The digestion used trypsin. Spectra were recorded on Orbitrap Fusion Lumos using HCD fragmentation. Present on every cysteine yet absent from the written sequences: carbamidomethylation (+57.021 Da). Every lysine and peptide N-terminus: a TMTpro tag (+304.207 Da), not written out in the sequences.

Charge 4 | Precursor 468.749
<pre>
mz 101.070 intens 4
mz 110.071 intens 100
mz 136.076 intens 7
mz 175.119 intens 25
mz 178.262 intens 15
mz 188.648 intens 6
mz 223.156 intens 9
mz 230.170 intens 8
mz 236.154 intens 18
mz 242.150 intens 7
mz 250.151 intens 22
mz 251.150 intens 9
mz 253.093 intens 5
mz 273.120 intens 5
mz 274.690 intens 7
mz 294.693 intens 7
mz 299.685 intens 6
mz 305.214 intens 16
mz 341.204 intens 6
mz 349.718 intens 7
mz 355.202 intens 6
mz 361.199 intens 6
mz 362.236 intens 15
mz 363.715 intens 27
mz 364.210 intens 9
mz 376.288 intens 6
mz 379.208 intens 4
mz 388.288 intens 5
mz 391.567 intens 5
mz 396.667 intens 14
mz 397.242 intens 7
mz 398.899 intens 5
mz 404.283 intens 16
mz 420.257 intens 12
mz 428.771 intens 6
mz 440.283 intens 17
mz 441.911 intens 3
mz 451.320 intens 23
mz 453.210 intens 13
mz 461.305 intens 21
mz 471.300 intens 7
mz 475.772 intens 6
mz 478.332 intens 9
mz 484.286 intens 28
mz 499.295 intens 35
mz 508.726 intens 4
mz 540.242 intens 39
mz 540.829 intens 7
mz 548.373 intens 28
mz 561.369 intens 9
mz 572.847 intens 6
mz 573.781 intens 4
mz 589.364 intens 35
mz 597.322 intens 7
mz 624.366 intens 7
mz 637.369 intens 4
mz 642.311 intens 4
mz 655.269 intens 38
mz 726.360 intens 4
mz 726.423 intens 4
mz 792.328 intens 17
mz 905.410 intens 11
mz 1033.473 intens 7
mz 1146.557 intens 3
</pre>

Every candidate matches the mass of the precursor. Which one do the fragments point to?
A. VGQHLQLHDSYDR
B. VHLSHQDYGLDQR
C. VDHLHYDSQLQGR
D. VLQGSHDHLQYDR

A

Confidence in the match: 99%
Labelled peaks:
immonium Q 101.070
immonium H 110.071
immonium Y 136.076
y1 175.119
internal HL-CO 223.156
internal LQ 242.150
internal HL 251.150
internal HD 253.093
y2-NH3 273.120
whole tag 305.214
b4-NH3^2 355.202
b4^2 363.715
a1 376.288
internal QHL 379.208
y6^2 396.667
b1 404.283
b5^2 420.257
y3 453.210
b2 461.305
b6-NH3^2 475.772
b6^2 484.286
y8-NH3^2 508.726
y4 540.242
b7^2 540.829
a3 561.369
y9^2 573.781
b3 589.364
y10^2 642.311
y5 655.269
b4 726.423
y6 792.328
y7 905.410
y8 1033.473
y9 1146.557